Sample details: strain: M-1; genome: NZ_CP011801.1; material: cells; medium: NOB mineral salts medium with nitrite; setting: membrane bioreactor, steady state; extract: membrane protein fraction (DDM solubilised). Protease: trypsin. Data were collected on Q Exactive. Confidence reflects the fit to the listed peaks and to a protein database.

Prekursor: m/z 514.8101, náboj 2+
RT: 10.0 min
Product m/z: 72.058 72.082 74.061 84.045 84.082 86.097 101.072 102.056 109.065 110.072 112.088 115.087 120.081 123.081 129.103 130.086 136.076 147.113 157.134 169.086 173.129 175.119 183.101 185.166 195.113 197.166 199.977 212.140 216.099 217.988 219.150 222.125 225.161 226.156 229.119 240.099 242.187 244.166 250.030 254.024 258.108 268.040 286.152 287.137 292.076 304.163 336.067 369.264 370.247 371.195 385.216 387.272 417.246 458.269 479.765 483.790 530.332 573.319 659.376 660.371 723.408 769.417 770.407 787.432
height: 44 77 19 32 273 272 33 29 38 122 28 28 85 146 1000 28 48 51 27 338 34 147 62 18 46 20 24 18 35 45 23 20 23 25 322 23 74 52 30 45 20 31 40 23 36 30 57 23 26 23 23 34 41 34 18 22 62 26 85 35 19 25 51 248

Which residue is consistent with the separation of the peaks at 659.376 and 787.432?
Gap: 128.056 | Match: glutamine (Q) | Residue mass: 128.059

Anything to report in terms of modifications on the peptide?
No reportable modification.

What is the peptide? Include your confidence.
LKQEIIER
Assignment confidence: 99%

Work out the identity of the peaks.
84.05 (Imm-E-H2O); 84.08 (Imm-K-NH3); 86.10 (Imm-L/I); 101.07 (Imm-Q); 102.06 (Imm-E); 112.09 (Imm-R-NH3); 175.12 (y1+); 225.16 (b2-NH3+); 242.19 (b2+); 286.15 (y2-H2O+); 287.14 (y2-NH3+); 304.16 (y2+); 370.25 (b3+); 371.20 (internal QEI); 385.22 (y6-H2O++); 417.25 (y3+); 458.27 (y7++); 530.33 (y4+); 659.38 (y5+); 769.42 (y6-H2O+); 770.41 (y6-NH3+); 787.43 (y6+)

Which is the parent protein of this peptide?
Putative general secretion pathway protein D (NITMOv2_4575, A0A0K2GJ26), residues 541 to 548.

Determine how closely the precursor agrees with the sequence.
With a calculated m/z of 514.8086, the error comes to +3.0 ppm.